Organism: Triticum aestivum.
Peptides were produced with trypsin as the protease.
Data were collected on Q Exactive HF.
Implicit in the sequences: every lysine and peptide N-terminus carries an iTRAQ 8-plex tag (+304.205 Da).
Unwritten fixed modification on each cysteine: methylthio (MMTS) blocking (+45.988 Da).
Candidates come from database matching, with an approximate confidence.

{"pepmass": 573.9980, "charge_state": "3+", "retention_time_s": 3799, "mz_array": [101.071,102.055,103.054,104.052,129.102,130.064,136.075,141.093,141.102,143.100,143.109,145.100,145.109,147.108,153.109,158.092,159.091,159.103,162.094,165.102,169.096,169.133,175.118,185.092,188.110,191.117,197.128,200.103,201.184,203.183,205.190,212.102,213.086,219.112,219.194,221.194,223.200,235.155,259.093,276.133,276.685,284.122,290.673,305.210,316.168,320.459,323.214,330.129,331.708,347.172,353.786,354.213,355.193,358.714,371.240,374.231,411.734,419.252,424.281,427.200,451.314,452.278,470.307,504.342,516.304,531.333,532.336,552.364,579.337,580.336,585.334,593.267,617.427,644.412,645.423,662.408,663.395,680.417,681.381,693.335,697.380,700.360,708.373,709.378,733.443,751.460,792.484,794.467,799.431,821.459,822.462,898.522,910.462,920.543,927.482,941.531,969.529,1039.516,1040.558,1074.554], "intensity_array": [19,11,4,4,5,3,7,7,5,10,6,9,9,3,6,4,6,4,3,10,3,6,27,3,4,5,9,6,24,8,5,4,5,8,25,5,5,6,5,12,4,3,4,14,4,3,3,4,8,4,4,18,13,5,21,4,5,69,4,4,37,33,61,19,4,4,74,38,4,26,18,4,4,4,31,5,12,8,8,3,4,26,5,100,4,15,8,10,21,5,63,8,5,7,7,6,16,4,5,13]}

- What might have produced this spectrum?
  FQELFAQTK
Confidence: high

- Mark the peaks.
  b3	709.378
b4	822.462
y2	552.364
y1	451.314
b1	452.278
b2	580.336
imm Q	101.071
b5	969.529
y4	751.460
cleaved tag	305.210
y3-NH3	663.395
imm E	102.055
a4	794.467
a3	681.381
y3-H2O++	331.708
y3	680.417
y5	898.522
a5	941.531
y3-H2O	662.408
b6	1040.558
int(FAQ)	347.172
y2++	276.685
a1	424.281
y4-H2O	733.443

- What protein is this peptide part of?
  Clathrin heavy chain (CFC21_077036, A0A9R1HU31), residues 381 to 389; number of other genes with the same peptide: 2.

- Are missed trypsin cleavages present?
  No.